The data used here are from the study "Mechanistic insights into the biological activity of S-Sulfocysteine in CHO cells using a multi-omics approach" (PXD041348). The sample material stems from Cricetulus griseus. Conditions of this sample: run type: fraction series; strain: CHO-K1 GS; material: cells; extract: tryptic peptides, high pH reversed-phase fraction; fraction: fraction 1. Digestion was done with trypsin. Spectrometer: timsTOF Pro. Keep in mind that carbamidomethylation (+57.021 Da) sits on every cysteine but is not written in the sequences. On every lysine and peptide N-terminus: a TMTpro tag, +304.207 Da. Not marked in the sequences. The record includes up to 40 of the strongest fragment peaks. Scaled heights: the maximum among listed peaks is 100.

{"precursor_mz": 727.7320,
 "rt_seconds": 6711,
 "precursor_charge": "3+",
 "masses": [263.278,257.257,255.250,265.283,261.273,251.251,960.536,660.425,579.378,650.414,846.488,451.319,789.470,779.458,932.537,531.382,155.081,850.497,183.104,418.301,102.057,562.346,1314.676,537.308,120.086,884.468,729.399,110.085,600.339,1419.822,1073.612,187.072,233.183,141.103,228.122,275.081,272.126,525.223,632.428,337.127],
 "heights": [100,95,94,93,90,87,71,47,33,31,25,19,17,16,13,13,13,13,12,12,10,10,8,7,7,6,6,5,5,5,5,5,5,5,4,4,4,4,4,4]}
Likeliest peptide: LLEEGNIEEAEAQK, probability 0.99
Mods: only the fixed ones
Formula: C82[13C]14H159N19[15N]4O33
Monoisotopic mass: 2180.1822 Da
Precursor mass error: -3.7 ppm
Bond coverage: 12 of 13
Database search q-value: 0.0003
Observed mass: 2180.174 Da
Residues the ladder does not order: none
Peak labels: {"internal AEA": 272.126, "b1": 418.301, "y1": 451.319, "b2": 531.382, "y2-NH3": 562.346, "y2": 579.378, "a3": 632.428, "y3": 650.414, "b3": 660.425, "y4": 779.458, "b4": 789.470, "b5": 846.488, "y5": 850.497, "a6": 932.537, "b6": 960.536, "b7": 1073.612, "b9-NH3": 1314.676}